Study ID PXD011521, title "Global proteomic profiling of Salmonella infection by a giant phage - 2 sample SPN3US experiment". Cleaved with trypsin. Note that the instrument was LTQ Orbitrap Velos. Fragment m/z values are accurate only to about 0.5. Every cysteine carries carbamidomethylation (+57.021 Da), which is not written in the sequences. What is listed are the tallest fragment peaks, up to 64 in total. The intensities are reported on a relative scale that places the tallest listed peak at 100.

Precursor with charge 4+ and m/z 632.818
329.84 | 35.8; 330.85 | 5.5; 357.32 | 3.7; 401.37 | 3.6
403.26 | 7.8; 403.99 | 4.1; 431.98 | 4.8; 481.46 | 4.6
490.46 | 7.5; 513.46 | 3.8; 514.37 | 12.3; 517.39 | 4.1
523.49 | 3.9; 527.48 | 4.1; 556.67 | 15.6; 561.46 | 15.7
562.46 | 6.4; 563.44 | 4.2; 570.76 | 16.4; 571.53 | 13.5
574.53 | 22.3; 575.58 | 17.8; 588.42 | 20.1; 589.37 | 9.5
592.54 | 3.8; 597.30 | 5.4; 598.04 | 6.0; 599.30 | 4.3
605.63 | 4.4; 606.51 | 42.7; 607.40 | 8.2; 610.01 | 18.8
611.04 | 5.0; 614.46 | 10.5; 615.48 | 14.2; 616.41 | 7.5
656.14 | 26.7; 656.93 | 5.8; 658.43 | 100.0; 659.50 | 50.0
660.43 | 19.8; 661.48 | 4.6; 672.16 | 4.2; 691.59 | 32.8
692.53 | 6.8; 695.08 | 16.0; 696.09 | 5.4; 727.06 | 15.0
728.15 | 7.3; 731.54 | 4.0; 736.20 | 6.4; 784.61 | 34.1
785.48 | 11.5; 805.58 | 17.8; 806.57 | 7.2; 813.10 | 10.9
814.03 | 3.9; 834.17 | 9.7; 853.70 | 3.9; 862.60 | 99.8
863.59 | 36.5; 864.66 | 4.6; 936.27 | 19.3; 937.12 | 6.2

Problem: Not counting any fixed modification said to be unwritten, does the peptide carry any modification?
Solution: Negative.

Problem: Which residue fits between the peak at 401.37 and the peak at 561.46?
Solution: The gap comes to 160.09. The residue that fits is cysteine (C) with carbamidomethylation, residue mass 160.03.

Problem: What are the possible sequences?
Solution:
#1 SGIAHTMEEALAVAADVGFPCIIR, probability 99%

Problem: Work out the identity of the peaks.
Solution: 329.84 [y5++], 401.37 [y3+], 514.37 [b10++], 561.46 [y4+], 562.46 [y4+ isotope], 574.53 [y10++], 606.51 [b12++], 610.01 [y11++], 656.14 [b13++], 658.43 [y5+], 691.59 [b14++], 695.08 [y13++], 727.06 [b15++], 784.61 [b16++], 805.58 [y6+], 806.57 [y6+ isotope], 834.17 [b17++], 862.60 [y7+], 863.59 [y7+ isotope], 936.27 [b19++]

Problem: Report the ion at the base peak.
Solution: m/z 658.43 is labelled y5+, which refers to the last 5 residues (PCIIR), charge 1+.

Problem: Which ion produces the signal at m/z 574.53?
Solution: The m/z 574.53 peak is y10++, meaning the last 10 residues (ADVGFPCIIR), charge 2+.

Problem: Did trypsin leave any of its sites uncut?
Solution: No.